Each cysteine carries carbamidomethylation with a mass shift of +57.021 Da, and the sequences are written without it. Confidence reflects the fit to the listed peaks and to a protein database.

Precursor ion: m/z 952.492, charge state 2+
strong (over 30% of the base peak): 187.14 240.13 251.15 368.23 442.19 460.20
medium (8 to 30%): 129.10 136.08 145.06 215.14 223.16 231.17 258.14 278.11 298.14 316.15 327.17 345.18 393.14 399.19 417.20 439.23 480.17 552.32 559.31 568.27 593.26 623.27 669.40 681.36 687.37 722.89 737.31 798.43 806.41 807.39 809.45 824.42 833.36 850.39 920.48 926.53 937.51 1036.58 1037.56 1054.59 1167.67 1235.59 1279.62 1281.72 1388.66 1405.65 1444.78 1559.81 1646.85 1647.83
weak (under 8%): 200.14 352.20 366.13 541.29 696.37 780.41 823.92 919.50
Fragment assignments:
240.13	b2-H2O
368.23	y3
251.15	internal LH
187.14	internal TL-CO
442.19	b4-H2O
460.20	b4
223.16	internal LH-CO
136.08	immonium Y
145.06	b1
926.53	y8
258.14	b2
278.11	internal YN
1054.59	y9
1281.72	y11
480.17	internal SDYN
215.14	internal TL
850.39	b7
1167.67	y10
316.15	internal LSD
1646.85	y14
669.40	y6
1037.56	y9-NH3
327.17	b3-H2O
298.14	internal LSD-H2O
345.18	b3
824.42	y14++ 13C
623.27	b5
1444.78	y12
439.23	internal STLH
737.31	b6
1559.81	y13
833.36	b7-NH3
798.43	y7
1405.65	b12-H2O
231.17	y2
393.14	internal DYN
1235.59	b10
1036.58	y9-H2O
722.89	y12++
352.20	internal TLH
823.92	y14++
366.13	internal SDY
780.41	y13++
Candidate: (carb)-TLSDYNIQKESTLHLV
ID confidence: near certain, 99%
Elemental formula: C83H134N22O29
Backbone bonds with an ion: 12 of 15
Neutral mass: 1902.969 Da

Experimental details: Sample origin: Homo sapiens. Experimental condition: clinical group: histologically normal; time: adult; material: natural killer cells; extract: basic reversed-phase peptide fractionation; method: basic reversed-phase fractionation, LTQ Orbitrap Elite; fraction: 09. Peptide fragmentation: HCD.